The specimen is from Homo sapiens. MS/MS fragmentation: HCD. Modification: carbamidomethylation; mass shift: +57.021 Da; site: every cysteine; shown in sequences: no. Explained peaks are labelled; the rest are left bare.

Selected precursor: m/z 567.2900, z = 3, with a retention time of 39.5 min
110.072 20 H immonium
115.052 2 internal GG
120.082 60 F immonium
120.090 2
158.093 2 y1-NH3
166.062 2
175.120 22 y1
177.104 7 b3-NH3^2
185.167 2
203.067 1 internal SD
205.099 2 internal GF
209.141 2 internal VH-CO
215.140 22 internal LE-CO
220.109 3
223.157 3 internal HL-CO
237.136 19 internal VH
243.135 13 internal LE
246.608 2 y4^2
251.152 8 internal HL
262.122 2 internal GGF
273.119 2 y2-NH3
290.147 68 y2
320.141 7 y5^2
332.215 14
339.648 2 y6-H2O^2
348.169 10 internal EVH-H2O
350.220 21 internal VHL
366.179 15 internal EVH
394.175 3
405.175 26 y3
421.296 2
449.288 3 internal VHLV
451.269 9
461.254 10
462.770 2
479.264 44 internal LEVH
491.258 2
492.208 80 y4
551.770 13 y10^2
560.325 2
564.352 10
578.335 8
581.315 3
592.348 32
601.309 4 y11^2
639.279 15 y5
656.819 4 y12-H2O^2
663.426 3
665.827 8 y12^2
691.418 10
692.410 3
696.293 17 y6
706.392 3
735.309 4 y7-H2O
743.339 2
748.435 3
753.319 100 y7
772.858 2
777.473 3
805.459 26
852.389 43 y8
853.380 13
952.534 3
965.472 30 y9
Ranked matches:
#1 (+43.01)-GRLEVHLVGGFSDDR 99%
Modified residues: carbamylation on the N-terminus; Matched intensity: 80%; Cleavages seen: 12 of 14; Species: Homo sapiens; Precursor neutral mass: 1698.848 Da; Order taken from the database: G1-L3